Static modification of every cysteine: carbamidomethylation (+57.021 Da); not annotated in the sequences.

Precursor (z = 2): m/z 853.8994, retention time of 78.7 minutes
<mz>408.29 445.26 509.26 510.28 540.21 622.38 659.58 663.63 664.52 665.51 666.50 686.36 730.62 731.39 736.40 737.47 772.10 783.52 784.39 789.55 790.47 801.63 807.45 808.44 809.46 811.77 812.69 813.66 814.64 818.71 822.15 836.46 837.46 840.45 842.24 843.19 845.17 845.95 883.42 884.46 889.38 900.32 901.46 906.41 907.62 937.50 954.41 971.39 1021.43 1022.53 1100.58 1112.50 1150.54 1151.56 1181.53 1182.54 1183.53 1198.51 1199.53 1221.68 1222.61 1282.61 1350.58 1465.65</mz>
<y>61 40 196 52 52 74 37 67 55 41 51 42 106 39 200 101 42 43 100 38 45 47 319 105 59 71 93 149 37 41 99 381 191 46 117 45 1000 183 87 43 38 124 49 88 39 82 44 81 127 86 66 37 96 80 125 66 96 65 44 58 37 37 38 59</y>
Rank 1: QIDEAEDVANLTM[Oxidation]NK
How sure: 99%
Other possibilities: none close
Mods: oxidation on M13
Molecular formula: C69H115N19O29S
Monoisotopic mass: 1705.7829 Da
Precursor error: +0.8 ppm
Matched intensity: 59%
Backbone bonds with an ion: 11 of 14
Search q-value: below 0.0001
Measured neutral mass: 1705.784 Da
Residues whose order the peaks leave open: Q1-I2, M13-K15
Fragment matches:
y3	408.29
y4	509.26
y4 13C	510.28
b5-NH3	540.21
y5	622.38
b6	686.36
y6	736.40
y6 13C	737.47
y7	807.45
y7 13C	808.44
prec-H2O(2+)	845.17
b8-NH3	883.42
b8-NH3 13C	884.46
y8-NH3	889.38
b8	900.32
b8 13C	901.46
y8	906.41
b9-NH3	954.41
b9	971.39
y9	1021.43
y9 13C	1022.53
y10	1150.54
y10 13C	1151.56
b11-NH3	1181.53
b11-NH3 13C	1182.54
b11	1198.51
b11 13C	1199.53
y11	1221.68
y11 13C	1222.61
b12-NH3	1282.61
y12	1350.58
y13	1465.65

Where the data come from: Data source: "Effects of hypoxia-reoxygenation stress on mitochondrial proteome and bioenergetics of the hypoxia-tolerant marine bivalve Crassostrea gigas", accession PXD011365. Species of origin: Magallana gigas. The sample: material: gill mitochondria; extract: phosphoprotein-enriched mitochondrial proteins. Protein cleavage by trypsin. Ions fragmented via CID. Fragment masses are of low resolution, good to about 0.5 m/z.